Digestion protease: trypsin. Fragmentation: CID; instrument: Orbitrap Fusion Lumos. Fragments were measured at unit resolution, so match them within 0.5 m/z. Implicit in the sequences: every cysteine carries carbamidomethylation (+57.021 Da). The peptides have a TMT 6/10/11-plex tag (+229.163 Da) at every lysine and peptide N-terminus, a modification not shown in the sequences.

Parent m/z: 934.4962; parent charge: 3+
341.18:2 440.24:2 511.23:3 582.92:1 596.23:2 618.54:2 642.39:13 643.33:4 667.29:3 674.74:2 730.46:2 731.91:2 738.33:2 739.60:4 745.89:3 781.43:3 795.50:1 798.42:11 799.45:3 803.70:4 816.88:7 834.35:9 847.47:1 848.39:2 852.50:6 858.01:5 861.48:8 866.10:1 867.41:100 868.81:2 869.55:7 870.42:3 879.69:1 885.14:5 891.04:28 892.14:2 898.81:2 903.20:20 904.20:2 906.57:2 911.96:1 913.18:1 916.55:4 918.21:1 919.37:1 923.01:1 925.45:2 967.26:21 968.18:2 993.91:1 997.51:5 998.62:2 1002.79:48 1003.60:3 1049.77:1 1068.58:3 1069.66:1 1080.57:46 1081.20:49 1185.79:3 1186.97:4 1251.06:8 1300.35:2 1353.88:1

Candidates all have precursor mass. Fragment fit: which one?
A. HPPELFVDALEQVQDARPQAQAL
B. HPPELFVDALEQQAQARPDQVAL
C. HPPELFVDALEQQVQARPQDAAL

Option B.

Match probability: 99%
Fragment ions:
  867.41 b13²⁺ or b21³⁺
  1002.79 b16²⁺
  1080.57 b17²⁺
  891.04 b22³⁺
  967.26 b15²⁺
  903.20 b14²⁺
  642.39 y6
  798.42 y7
  834.35 b20³⁺
  1251.06 b20²⁺
  869.55 y8
  852.50 y8-NH3
  997.51 y9
  739.60 b11²⁺
  643.33 y6 13C
  1068.58 y10
  781.43 y7-NH3
  799.45 y7 13C
  870.42 y8 13C
  618.54 b9²⁺
  998.62 y9 13C
  1069.66 y10 13C